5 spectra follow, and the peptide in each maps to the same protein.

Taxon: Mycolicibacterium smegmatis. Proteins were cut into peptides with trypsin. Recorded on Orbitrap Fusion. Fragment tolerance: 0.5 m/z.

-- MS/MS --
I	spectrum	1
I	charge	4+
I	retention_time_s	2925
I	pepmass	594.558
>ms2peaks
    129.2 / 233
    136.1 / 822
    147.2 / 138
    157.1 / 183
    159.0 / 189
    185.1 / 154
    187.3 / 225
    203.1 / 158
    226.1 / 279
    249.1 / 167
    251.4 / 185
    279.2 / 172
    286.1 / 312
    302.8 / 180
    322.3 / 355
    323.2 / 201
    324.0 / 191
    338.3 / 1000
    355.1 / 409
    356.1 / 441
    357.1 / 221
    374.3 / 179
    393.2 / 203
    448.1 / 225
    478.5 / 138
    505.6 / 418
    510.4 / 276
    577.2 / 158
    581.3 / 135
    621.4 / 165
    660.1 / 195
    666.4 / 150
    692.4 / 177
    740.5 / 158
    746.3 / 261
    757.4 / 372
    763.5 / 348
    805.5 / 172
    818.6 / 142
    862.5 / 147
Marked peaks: 338.3: y2 +YR, 510.4: y4 +GD, 746.3: y6 +VH, 757.4: y14^2, 505.6: y14^3, 251.4: b2 +LH, 322.3: b3 +A, 393.2: b4 +A, 692.4: b7 +LAD, 763.5: b8 +A, 862.5: b9 +V, 136.1: imm. Y
Interpretation: LHAALADAVPPQSGTSIVHGDYR
Match confidence: 0.99
Not ruled out: nothing close

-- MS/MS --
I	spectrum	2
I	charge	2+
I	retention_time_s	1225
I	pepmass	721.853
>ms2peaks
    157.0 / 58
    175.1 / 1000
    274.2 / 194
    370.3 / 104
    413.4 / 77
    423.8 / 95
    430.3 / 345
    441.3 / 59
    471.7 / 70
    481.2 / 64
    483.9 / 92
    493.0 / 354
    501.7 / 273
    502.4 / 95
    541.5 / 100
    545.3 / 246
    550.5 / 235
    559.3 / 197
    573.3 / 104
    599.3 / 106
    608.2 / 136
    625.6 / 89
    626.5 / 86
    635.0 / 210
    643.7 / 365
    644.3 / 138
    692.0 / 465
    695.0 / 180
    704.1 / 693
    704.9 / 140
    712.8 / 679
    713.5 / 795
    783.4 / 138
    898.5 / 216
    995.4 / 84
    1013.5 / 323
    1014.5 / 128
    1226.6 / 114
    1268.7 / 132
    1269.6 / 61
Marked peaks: 175.1: y1 +R, 430.3: y3 +VR, 545.3: y4 +D, 501.7: y8^2, 559.3: y9^2 +D, 441.3: b4, 783.4: b7 +ARD, 898.5: b8 +D, 1013.5: b9 +D, 1268.7: b11 +VR, 635.0: b11^2, 157.0: y1-H2O, 550.5: y9-H2O^2, 995.4: b9-H2O, 712.8: prec-H2O^2, 1014.5: b9 13C, 1269.6: b11 13C
Interpretation: LPDDARDDDVRR
Match confidence: 0.99
Not ruled out: nothing close

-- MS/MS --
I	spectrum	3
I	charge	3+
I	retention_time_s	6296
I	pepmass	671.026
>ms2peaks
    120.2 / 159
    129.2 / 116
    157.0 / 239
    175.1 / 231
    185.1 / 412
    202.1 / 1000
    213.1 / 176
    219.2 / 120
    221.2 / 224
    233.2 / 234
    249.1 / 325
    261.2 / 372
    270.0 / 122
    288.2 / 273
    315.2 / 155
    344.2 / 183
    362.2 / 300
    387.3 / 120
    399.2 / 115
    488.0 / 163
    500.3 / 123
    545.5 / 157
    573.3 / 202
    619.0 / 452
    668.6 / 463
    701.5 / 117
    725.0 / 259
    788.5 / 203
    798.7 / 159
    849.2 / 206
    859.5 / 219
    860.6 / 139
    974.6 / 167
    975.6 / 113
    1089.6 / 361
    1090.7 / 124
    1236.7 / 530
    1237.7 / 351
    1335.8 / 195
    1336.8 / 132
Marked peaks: 175.1: y1 +R, 288.2: y2 +L, 387.3: y3 +V, 573.3: y4 +W, 701.5: y5 +K, 788.5: y6 +S, 859.5: y7 +A, 974.6: y8 +D, 488.0: y8^2, 1089.6: y9 +D, 545.5: y9^2, 1236.7: y10 +F, 619.0: y10^2, 1335.8: y11 +V, 668.6: y11^2, 725.0: y12^2 +L, 798.7: y13^2 +F, 849.2: y14^2 +T, 202.1: b2 +SN, 315.2: b3 +L, 157.0: y1-H2O, 185.1: b2-NH3, 399.2: b4-NH3, 120.2: imm. F, 860.6: y7 13C, 975.6: y8 13C, 1090.7: y9 13C, 1237.7: y10 13C, 1336.8: y11 13C
Interpretation: SNLTFLVFDDASKWVLR
Match confidence: 0.99
Not ruled out: nothing close

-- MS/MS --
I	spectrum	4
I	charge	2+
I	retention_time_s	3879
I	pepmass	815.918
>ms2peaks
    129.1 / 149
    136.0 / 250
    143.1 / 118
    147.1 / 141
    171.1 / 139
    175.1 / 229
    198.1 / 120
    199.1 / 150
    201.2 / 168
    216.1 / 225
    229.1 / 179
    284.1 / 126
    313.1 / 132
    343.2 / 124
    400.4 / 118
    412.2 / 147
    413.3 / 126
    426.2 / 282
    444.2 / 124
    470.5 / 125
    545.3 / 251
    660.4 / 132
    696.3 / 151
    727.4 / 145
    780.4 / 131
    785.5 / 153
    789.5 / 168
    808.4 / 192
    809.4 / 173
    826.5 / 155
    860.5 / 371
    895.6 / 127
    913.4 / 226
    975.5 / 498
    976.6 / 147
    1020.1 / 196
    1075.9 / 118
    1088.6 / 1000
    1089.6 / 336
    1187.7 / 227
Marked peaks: 175.1: y1 +R, 545.3: y5, 660.4: y6 +D, 789.5: y7 +E, 860.5: y8 +A, 975.5: y9 +D, 1088.6: y10 +L, 1187.7: y11 +V, 229.1: b2 +ID, 343.2: b3 +N, 444.2: b4 +T, 426.2: b4-H2O, 201.2: a2, 976.6: y9 13C, 1089.6: y10 13C
Interpretation: IDNTVLDAEDATVVR
Match confidence: 0.99
Not ruled out: nothing close

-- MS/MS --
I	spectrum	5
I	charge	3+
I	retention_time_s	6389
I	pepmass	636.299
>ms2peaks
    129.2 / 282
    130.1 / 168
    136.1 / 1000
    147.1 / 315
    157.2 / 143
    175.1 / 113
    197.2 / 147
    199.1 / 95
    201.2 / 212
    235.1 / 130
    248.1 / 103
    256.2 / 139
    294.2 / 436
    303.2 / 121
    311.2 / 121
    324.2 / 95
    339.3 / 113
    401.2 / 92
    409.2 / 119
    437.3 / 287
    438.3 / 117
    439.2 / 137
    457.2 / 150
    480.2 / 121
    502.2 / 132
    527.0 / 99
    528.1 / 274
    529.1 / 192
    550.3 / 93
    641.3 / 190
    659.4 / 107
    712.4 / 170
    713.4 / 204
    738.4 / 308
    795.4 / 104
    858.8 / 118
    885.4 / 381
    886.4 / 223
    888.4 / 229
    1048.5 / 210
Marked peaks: 147.1: y1 +K, 294.2: y2 +F, 457.2: y3 +Y, 641.3: y5 +LA, 712.4: y6 +A, 437.3: b4, 738.4: b6 +WD, 885.4: b7 +F, 1048.5: b8 +Y, 439.2: y3-H2O, 795.4: y12-H2O^2, 201.2: a2, 409.2: a4, 136.1: imm. Y, 438.3: b4 13C, 886.4: b7 13C
Interpretation: DLAHWDFYM[Oxidation]ALAYFK
Match confidence: 0.99
Not ruled out: nothing close

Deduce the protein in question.
Acyl-CoA dehydrogenase FadE36 (fadE36, I7FMQ8).

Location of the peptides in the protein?
SNLTFLVFDDASKWVLR (37-53), LPDDARDDDVRR (177-188), LHAALADAVPPQSGTSIVHGDYR (189-211), IDNTVLDAEDATVVR (212-226), DLAHWDFYMALAYFK (285-299).

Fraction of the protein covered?
In residues: 82 of 337, or 24%.